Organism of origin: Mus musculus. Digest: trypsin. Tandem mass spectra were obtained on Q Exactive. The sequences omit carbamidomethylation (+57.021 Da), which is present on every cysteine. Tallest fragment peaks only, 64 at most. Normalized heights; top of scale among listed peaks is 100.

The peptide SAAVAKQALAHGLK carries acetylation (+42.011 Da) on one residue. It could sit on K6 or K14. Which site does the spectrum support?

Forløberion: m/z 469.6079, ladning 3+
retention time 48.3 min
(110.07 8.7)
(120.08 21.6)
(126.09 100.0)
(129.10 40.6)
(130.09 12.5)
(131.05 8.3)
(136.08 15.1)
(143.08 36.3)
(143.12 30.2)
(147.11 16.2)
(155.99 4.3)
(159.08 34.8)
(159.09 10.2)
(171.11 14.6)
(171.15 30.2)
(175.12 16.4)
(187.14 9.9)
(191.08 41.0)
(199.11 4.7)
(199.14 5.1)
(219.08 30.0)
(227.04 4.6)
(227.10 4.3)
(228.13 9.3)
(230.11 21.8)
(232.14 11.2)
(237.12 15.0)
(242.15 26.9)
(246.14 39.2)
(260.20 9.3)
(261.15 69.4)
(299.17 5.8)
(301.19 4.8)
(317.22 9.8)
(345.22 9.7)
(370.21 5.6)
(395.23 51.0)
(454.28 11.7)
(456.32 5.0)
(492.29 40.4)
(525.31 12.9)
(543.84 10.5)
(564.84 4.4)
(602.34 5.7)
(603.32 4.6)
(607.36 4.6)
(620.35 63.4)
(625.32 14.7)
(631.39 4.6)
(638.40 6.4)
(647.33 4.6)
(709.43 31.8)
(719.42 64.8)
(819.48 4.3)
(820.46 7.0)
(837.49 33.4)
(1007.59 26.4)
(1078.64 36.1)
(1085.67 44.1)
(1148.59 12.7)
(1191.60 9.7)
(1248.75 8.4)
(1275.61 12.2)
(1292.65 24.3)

So it is K6: SAAVAK[+42.0106]QALAHGLK. A fit to y1 at 147.11, y7 at 709.43 and y8 at 837.49 is obtained with K6 and not with K14.

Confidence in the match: almost certain, 99%
Peak labels: [(147.11, "y1"), (260.20, "y2"), (317.22, "y3"), (454.28, "y4"), (525.31, "y5"), (638.40, "y6"), (709.43, "y7"), (837.49, "y8"), (1007.59, "y9"), (1078.64, "y10"), (1248.75, "y12"), (159.08, "b2"), (230.11, "b3"), (129.10, "y1-H2O"), (130.09, "y1-NH3"), (820.46, "y8-NH3"), (242.15, "int AAV"), (370.21, "int AK[+42.0106]Q"), (110.07, "immonium H"), (126.09, "immonium K(ac)-NH3"), (143.12, "immonium K(ac)")]